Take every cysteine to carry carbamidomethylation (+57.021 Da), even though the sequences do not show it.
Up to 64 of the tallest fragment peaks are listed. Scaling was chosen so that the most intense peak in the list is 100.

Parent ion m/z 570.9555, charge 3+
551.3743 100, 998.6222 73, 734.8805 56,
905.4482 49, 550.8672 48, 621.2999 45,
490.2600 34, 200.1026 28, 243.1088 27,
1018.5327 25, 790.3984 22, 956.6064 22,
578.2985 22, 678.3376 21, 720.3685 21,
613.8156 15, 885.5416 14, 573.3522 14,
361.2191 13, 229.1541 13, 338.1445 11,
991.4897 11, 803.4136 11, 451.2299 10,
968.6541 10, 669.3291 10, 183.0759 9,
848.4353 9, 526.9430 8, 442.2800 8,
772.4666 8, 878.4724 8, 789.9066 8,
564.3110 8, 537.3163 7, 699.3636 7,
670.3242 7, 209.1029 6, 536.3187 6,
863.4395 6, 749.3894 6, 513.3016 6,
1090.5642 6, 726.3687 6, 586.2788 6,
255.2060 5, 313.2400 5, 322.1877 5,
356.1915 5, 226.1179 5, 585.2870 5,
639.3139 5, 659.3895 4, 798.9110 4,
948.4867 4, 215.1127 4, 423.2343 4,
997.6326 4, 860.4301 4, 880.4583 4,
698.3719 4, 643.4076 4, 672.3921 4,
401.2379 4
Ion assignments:
- internal AH, 209.1029
- a2, 215.1127
- b2, 243.1088
- internal AHL, 322.1877
- internal EAH, 338.1445
- b3, 356.1915
- y3, 361.2191
- internal LEAH, 451.2299
- y4, 490.2600
- y10^2+, 578.2985
- y11^2+, 613.8156
- y5, 621.2999
- y12-18^2+, 669.3291
- y12^2+, 678.3376
- y6, 720.3685
- y13-17^2+, 726.3687
- y13^2+, 734.8805
- y14-18^2+, 789.9066
- y14-17^2+, 790.3984
- y14^2+, 798.9110
- b8, 863.4395
- y8, 905.4482
- b9, 991.4897
- y9, 1018.5327
- b10, 1090.5642
Possible peptides:
* [Carbamyl]-AQLEAHLGQVMESVR (0.99)
Modified residues: carbamylation on the N-terminus
Backbone bonds with an ion: 12 of 14
Neutral mass: 1709.845 Da
Residues whose order the peaks leave open: S13-R15

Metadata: The sample was prepared from Homo sapiens. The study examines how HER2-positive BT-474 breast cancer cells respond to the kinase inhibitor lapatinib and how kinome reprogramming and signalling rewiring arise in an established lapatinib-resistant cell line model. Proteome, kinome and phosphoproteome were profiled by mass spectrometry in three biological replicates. Experimental condition: strain: BT-474; material: cultured breast cancer cells; extract: full proteome, hydrophilic strong anion exchange fractionation; fraction: 8. Digestion protease: trypsin. These are HCD spectra.